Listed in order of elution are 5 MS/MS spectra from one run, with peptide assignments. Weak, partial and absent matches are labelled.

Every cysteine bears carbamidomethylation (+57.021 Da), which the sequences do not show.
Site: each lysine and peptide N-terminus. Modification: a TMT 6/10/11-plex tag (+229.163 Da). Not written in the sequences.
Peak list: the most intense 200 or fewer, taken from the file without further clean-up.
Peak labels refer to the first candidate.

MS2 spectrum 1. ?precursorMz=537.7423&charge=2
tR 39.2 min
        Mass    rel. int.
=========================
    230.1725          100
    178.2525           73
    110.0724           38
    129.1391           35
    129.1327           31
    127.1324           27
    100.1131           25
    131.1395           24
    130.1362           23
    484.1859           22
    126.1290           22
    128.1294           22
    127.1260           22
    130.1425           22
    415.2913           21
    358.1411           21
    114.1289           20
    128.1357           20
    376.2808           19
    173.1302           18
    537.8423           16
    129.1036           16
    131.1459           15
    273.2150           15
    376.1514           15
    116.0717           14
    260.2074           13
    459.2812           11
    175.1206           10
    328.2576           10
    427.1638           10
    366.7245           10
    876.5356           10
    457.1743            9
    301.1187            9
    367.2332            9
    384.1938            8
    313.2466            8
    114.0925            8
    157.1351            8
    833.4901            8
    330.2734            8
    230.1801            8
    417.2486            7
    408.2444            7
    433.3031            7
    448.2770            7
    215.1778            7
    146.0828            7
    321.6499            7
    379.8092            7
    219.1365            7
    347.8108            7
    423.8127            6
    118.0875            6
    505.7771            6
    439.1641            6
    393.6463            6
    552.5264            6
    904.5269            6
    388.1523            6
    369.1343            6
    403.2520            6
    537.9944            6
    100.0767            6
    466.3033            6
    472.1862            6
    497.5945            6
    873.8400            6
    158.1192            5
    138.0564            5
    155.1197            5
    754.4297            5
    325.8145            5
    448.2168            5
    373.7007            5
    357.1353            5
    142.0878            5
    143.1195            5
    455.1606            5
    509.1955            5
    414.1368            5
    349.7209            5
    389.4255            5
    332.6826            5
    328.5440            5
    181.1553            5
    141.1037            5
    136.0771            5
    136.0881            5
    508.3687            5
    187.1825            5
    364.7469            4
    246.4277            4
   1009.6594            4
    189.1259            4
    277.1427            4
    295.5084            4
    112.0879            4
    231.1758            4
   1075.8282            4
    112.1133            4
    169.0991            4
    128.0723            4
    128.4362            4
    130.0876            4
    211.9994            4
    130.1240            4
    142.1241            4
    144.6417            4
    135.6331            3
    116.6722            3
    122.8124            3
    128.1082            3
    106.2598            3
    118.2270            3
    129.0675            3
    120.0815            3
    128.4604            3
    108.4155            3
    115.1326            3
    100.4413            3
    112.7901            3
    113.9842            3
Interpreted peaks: no assignments
Call: unidentified
Neutral mass: 1073.470 Da

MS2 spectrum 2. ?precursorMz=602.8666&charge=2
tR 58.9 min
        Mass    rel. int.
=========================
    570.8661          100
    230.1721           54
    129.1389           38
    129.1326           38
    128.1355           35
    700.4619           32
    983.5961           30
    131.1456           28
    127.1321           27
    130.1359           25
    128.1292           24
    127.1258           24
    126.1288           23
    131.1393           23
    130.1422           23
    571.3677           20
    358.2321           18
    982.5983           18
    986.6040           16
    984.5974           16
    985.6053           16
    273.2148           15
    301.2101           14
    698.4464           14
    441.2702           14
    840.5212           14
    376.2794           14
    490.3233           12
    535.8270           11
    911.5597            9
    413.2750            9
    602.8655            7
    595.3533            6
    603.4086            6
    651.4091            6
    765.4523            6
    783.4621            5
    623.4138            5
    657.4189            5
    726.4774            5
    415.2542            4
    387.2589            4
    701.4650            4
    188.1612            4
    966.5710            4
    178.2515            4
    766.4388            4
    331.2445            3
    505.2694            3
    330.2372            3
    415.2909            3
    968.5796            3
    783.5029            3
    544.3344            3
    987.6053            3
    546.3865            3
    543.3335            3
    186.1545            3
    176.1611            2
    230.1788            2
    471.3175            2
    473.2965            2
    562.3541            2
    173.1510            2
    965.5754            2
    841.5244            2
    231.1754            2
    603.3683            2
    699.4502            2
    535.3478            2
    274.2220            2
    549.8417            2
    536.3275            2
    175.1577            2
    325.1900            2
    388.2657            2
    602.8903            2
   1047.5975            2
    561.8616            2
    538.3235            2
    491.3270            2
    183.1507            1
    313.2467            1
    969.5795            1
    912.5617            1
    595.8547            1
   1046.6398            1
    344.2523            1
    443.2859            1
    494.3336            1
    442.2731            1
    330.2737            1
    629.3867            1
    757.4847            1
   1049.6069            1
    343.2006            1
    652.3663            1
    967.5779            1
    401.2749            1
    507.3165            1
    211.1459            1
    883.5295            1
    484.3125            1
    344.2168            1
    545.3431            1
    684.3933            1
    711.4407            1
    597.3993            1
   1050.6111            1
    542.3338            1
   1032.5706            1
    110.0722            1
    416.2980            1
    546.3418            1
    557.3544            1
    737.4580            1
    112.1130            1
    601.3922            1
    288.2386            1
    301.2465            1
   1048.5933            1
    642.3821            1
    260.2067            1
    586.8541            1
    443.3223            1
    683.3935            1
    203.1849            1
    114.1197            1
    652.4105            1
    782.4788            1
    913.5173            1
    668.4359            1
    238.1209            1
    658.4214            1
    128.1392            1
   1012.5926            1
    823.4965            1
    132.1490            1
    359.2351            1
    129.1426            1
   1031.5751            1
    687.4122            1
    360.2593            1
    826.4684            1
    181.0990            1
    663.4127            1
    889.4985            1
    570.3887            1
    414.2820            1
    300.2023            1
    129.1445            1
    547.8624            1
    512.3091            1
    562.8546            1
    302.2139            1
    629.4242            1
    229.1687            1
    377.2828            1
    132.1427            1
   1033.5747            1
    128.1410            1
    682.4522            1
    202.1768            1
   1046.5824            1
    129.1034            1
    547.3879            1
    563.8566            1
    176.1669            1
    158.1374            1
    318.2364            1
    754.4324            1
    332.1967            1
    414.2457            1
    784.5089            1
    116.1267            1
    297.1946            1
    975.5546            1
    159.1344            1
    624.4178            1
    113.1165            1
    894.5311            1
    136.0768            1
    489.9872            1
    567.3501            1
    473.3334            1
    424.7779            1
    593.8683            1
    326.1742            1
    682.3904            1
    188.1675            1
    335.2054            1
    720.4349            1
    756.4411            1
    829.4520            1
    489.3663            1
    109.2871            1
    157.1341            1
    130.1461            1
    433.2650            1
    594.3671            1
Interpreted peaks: 376.2794 y1 +K | 490.3233 y2 +N | 700.4619 y4 +PL | 301.2101 b1 +A | 358.2321 b2 +G | 505.2694 b3 +M(ox) | 829.4520 b6 +PLN | 473.2965 y2-NH3 | 682.4522 y4-H2O | 783.5029 y5-CH4SO | 840.5212 y6-CH4SO | 441.2702 b3-CH4SO | 538.3235 b4-CH4SO | 651.4091 b5-CH4SO | 765.4523 b6-CH4SO | 273.2148 a1 | 330.2372 a2 | 570.8661 precursor-CH4SO^2 | 602.8655 precursor^2 | 325.1900 int. PLN | 230.1721 cleaved tag | 126.1288 reporter ion | 127.1258 reporter ion | 127.1321 reporter ion | 128.1292 reporter ion | 128.1355 reporter ion | 128.1392 reporter ion | 128.1410 reporter ion | 129.1326 reporter ion | 129.1389 reporter ion | 129.1426 reporter ion | 129.1445 reporter ion | 130.1359 reporter ion | 130.1422 reporter ion | 130.1461 reporter ion | 131.1393 reporter ion | 131.1456 reporter ion | 132.1427 reporter ion M+1 | 132.1490 reporter ion M+1 | 231.1754 cleaved tag M+1 | 302.2139 b1 M+1 | 359.2351 b2 M+1 | 377.2828 y1 M+1 | 442.2731 b3-CH4SO M+1 | 491.3270 y2 M+1 | 571.3677 precursor-CH4SO^2 M+1 | 603.3683 precursor^2 M+1 | 652.4105 b5-CH4SO M+1 | 701.4650 y4 M+1 | 784.5089 y5-CH4SO M+1 | 841.5244 y6-CH4SO M+1
Call: AGM(ox)PLNK
Reliability: tentative, 60%
Neutral mass: 1203.719 Da

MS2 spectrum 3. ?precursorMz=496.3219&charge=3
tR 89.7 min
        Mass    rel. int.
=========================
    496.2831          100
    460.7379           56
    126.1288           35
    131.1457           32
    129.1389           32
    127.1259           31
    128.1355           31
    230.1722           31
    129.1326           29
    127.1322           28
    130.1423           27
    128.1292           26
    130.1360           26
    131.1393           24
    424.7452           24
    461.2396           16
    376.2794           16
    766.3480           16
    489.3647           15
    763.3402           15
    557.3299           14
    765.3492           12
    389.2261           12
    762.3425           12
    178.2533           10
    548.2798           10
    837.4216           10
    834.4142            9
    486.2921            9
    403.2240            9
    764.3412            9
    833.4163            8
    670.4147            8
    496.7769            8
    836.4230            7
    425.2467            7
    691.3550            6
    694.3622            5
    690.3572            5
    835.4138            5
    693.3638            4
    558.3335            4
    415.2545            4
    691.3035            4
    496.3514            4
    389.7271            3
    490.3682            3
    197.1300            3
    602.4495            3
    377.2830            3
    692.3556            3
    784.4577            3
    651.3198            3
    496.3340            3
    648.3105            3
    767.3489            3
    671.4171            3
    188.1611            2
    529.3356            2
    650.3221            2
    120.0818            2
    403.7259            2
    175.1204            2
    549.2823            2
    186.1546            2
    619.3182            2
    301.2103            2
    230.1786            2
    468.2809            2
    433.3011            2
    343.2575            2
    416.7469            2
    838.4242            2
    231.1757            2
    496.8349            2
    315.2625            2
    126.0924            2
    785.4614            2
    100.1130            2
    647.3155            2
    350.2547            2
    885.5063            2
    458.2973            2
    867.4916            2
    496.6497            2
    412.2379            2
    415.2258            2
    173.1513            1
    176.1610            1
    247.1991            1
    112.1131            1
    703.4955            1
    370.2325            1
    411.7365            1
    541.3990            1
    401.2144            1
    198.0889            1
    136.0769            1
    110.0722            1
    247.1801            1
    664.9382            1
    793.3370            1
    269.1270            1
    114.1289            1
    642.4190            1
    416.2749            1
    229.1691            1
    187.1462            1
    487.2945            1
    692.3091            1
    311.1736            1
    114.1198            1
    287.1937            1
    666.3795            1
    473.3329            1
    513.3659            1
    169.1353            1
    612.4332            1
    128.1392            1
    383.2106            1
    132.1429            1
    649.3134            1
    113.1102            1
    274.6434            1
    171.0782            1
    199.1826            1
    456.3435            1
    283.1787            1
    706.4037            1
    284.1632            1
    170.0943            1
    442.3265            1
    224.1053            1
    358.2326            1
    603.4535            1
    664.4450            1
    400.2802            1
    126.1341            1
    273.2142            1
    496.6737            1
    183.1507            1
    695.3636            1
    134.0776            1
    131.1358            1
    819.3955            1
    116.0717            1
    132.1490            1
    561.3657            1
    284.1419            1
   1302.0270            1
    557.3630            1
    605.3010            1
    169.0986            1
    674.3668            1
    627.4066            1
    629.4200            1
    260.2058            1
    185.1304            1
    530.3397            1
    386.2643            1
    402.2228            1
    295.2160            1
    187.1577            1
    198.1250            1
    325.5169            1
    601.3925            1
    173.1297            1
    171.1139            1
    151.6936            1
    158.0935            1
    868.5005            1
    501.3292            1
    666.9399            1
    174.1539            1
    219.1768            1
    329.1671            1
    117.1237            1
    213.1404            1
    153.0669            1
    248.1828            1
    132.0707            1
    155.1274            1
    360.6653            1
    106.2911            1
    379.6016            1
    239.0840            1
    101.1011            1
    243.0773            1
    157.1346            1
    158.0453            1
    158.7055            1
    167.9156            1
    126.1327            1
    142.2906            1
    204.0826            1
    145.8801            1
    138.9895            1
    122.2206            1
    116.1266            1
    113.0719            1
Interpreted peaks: 376.2794 y1 +K | 489.3647 y2 +I | 602.4495 y3 +L | 703.4955 y4 +T | 301.2103 b1 +A | 415.2545 b2 +N | 486.2921 b3 +A | 557.3299 b4 +A | 670.4147 b5 +L | 784.4577 b6 +N | 885.5063 b7 +T | 468.2809 b3-H2O | 867.4916 b7-H2O | 273.2142 a1 | 458.2973 a3 | 529.3356 a4 | 642.4190 a5 | 230.1722 cleaved tag | 126.1288 reporter ion | 126.1327 reporter ion | 126.1341 reporter ion | 127.1259 reporter ion | 127.1322 reporter ion | 128.1292 reporter ion | 128.1355 reporter ion | 128.1392 reporter ion | 129.1326 reporter ion | 129.1389 reporter ion | 130.1360 reporter ion | 130.1423 reporter ion | 131.1358 reporter ion | 131.1393 reporter ion | 131.1457 reporter ion | 132.1429 reporter ion M+1 | 132.1490 reporter ion M+1 | 231.1757 cleaved tag M+1 | 377.2830 y1 M+1 | 487.2945 b3 M+1 | 490.3682 y2 M+1 | 530.3397 a4 M+1 | 558.3335 b4 M+1 | 603.4535 y3 M+1 | 671.4171 b5 M+1 | 785.4614 b6 M+1 | 868.5005 b7-H2O M+1
Call: ANAALNTLIK
Reliability: confident, 99%
Precursor error: +10.4 ppm
Neutral mass: 1485.944 Da

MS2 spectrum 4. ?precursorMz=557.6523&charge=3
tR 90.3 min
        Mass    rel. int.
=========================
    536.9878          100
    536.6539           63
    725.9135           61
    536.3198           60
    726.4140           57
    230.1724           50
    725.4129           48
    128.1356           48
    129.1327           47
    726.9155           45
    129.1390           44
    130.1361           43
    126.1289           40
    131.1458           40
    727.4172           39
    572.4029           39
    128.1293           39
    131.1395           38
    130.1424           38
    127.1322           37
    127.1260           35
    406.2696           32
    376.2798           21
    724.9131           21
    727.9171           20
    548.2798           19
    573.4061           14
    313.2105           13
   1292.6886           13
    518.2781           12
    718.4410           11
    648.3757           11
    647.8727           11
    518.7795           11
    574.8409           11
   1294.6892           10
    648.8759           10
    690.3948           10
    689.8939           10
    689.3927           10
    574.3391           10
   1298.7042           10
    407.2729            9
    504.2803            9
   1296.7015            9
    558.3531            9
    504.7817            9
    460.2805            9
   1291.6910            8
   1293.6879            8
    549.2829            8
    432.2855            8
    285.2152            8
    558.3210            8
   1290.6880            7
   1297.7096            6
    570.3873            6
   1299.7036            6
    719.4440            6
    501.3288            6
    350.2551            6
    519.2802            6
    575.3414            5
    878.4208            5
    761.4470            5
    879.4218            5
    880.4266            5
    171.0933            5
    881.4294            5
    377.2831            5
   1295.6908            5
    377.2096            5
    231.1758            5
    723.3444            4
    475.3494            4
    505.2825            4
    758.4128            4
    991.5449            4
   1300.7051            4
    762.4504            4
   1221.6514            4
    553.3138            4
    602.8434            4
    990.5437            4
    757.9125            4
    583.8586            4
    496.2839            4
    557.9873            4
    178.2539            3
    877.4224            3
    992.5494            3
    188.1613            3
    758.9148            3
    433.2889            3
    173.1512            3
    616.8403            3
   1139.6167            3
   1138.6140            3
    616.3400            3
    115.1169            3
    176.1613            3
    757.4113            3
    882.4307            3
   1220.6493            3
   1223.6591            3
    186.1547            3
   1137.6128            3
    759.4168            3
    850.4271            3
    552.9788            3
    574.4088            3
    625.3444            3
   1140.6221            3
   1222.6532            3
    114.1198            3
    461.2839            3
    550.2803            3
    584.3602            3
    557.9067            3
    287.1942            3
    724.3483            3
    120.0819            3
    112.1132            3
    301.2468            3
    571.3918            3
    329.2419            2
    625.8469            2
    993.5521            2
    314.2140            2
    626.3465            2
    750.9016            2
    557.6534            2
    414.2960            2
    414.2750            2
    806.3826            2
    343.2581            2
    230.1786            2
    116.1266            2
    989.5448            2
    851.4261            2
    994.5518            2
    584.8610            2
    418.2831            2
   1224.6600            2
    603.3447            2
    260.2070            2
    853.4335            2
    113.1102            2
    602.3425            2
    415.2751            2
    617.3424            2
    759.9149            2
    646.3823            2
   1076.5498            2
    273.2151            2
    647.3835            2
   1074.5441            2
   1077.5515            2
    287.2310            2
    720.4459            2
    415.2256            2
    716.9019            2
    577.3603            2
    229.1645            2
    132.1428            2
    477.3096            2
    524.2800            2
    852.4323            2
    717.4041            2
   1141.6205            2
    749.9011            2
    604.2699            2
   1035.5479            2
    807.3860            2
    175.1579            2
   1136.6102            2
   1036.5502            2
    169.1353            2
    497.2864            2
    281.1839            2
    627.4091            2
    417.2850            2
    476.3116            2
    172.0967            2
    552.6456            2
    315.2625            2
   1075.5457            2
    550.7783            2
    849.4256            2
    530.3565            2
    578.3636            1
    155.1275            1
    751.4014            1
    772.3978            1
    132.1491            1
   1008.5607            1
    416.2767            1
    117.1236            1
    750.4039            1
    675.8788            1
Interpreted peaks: no assignments
Call: no peptide assigned
Neutral mass: 1669.935 Da

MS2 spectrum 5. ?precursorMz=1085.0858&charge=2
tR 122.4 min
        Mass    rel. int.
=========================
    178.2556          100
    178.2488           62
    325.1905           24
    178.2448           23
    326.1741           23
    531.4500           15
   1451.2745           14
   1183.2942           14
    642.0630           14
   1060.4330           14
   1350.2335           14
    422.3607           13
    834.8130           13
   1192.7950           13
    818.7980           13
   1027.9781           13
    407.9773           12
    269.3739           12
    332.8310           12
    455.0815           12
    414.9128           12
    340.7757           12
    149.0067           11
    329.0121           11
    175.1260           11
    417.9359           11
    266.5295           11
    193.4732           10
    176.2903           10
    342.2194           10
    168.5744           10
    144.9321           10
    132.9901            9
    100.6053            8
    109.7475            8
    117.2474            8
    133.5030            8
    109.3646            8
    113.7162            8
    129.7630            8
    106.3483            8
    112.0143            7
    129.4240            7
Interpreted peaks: no assignments
Call: unassigned
Neutral mass: 2168.157 Da

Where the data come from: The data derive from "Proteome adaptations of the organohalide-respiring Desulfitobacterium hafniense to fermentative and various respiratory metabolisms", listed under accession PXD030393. Sample from Desulfitobacterium hafniense DCB-2. Sample conditions: strain: DCB-2; material: cells; extract: OFF-Gel peptide fraction; fraction: 12. Enzyme used for proteolysis: trypsin. The peptide ions were fragmented by HCD; the mass spectrometer was Orbitrap Fusion Lumos.